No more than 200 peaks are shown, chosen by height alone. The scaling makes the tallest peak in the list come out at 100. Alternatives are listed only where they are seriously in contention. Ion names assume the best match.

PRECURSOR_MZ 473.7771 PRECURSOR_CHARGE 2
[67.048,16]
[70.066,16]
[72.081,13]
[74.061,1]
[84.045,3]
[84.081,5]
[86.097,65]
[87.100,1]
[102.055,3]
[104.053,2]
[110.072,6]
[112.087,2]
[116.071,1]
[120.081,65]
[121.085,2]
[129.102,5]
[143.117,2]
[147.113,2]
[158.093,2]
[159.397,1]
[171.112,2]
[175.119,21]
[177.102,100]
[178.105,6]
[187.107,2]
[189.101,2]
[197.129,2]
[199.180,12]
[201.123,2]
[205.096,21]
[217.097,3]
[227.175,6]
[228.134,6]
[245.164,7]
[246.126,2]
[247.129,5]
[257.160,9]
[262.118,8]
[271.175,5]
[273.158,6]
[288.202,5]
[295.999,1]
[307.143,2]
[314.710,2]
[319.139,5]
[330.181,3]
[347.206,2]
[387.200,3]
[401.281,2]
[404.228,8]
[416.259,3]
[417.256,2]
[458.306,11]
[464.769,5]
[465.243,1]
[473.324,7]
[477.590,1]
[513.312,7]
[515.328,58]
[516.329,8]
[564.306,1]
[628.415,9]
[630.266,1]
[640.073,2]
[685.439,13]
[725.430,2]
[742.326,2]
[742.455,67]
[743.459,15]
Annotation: imm L/I 86.10 | imm L/I 13C 87.10 | imm R-NH3 112.09 | imm F 120.08 | imm F 13C 121.09 | internal GL-CO 143.12 | y1-NH3 158.09 | internal GL 171.11 | y1 175.12 | a2 177.10 | a2 13C 178.11 | internal IL-CO 199.18 | b2 205.10 | internal IL 227.18 | internal GGL 228.13 | b3 262.12 | y2-NH3 271.18 | y2 288.20 | y6^2 314.71 | b4 319.14 | y4 458.31 | prec-H2O^2 464.77 | y5 515.33 | y5 13C 516.33 | y6 628.42 | y7 685.44 | y8-NH3 725.43 | y8 742.46 | y8 13C 743.46
Peptide: GFGGLGGILR (99%)
Modified residues: none; Calculated mass: 945.5396 Da; Backbone bonds with an ion: 7 of 9; Measured neutral mass: 945.540 Da

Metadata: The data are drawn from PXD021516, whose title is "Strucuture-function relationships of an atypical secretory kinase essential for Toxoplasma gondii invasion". Sample species: Toxoplasma gondii GT1. RON4 immunoprecipitate run into SDS-PAGE gel, in-gel trypsin digestion, nanoLC (Easy nLC 1000, C18) on Q Exactive Plus Orbitrap. Digestion was done with trypsin. These spectra were measured on Q Exactive Plus.